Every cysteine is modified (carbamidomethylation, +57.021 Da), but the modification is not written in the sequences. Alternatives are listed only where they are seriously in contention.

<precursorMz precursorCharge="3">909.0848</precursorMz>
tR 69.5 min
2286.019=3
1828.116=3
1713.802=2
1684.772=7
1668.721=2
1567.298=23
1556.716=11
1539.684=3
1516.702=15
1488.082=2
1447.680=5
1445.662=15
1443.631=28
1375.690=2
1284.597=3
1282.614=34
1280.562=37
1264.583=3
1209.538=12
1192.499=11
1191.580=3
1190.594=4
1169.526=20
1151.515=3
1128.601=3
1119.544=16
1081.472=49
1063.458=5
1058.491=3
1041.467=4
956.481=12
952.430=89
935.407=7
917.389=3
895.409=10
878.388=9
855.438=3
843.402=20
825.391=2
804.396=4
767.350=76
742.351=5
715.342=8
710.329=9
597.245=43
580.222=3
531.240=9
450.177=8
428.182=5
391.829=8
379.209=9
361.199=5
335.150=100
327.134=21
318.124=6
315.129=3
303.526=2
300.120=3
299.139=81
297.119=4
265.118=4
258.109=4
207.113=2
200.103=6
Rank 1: YYTSEFIHQLYAQEGQGIFDCR
Probability: 99%
Alternative assignments: none
Modified residues: only the fixed ones | Chemical formula: C123H173N31O38S | Theoretical neutral mass: 2724.2279 Da | Precursor error: +1.7 ppm | Bonds covered: 15 of 21 | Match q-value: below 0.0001 | Precursor neutral mass: 2724.233 Da
Marked peaks:
200.103	internal AQ
258.109	internal QE
265.118	internal YT
297.119	internal QEG-H2O
299.139	a2
315.129	internal QEG
318.124	y2-NH3
327.134	b2
335.150	y2
379.209	internal IHQ
428.182	b3
450.177	y3
580.222	y4-NH3
597.245	y4
710.329	y5
767.350	y6
878.388	y7-NH3
895.409	y7
935.407	y8-NH3
952.430	y8
1041.467	b8
1063.458	y9-H2O
1081.472	y9
1151.515	b9-H2O
1169.526	b9
1192.499	y10-NH3
1209.538	y10
1280.562	y11
1282.614	b10
1443.631	y12
1445.662	b11
1516.702	b12
1539.684	y13-NH3
1556.716	y13
1684.772	y14

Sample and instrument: The specimen is from Schistosoma mansoni. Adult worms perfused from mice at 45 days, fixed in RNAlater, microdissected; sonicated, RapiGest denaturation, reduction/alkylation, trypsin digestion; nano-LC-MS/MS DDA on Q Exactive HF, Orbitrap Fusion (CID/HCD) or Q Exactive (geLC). Conditions of this sample: material: esophageal fragment; time: adult, 45 days after mouse infection. Proteins were subjected to digestion with trypsin.